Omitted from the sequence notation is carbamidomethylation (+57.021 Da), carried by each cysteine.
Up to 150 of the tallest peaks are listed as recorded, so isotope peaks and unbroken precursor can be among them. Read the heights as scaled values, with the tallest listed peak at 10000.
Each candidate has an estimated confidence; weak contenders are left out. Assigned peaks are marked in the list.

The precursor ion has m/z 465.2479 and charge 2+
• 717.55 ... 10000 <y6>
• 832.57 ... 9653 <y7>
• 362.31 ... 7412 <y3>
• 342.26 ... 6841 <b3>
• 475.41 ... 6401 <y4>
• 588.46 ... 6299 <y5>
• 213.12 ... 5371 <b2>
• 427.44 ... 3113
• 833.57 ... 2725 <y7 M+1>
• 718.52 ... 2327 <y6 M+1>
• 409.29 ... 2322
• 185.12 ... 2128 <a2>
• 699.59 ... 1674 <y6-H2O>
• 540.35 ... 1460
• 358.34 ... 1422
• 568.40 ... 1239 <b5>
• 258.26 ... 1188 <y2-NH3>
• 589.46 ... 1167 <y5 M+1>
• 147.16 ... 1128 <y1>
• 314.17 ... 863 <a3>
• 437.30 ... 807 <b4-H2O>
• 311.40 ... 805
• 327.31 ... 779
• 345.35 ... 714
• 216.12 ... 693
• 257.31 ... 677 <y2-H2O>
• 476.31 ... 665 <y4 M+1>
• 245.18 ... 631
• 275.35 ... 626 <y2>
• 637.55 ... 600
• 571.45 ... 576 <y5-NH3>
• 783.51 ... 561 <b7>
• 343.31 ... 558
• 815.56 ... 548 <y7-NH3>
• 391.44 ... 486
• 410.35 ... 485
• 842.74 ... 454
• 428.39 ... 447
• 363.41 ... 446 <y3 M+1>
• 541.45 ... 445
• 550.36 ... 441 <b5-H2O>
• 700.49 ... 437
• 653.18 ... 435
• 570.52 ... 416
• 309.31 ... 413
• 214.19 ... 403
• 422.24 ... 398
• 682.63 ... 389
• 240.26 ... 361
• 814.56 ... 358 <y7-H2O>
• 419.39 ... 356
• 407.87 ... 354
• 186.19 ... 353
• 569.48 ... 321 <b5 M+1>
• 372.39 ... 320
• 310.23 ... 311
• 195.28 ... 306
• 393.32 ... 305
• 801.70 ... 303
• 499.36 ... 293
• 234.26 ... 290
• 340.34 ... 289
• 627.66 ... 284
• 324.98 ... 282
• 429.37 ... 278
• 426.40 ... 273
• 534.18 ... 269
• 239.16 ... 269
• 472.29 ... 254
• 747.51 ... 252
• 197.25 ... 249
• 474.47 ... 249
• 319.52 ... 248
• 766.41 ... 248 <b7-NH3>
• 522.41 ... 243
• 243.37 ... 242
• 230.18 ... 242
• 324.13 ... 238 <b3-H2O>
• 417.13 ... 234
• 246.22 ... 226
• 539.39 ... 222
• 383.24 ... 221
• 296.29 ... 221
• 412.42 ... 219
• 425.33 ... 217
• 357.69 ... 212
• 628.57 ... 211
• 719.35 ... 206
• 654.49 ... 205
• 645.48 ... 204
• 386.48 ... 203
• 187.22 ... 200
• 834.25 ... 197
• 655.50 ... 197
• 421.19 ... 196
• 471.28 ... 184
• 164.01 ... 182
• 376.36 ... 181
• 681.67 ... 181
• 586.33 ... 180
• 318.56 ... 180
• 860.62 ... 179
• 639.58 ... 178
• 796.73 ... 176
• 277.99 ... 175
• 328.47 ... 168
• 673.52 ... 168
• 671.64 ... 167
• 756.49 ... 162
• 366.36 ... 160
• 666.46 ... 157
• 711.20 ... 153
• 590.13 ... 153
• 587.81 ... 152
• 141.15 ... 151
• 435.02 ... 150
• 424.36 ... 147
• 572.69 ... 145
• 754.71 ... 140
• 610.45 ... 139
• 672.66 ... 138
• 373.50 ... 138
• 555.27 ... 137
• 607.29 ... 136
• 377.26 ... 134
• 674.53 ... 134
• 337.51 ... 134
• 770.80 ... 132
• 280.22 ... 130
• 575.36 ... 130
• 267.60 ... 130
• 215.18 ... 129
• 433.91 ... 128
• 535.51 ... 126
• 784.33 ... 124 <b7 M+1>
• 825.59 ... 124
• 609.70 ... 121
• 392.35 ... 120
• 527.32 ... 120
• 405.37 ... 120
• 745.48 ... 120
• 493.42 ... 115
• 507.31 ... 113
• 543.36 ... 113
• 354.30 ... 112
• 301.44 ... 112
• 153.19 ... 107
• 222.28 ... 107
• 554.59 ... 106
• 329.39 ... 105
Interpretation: PDEILSQK
Confidence: firm, 99%
Elemental formula: C40H68N10O15 | Precursor error: -5.7 ppm | Share of listed intensity explained: 66% | Cleavages seen: 7 of 7 | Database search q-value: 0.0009 | Source protein: Period circadian protein (per, P07663) | Taxon: Drosophila melanogaster | Precursor neutral mass: 928.481 Da

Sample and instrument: The sample comes from Drosophila melanogaster. Sample conditions: strain: S2; material: cells, immunoprecipitated gel band. enzyme=trypsin. These are CID spectra acquired on LTQ Orbitrap Elite. Fragment tolerance: 0.5 m/z.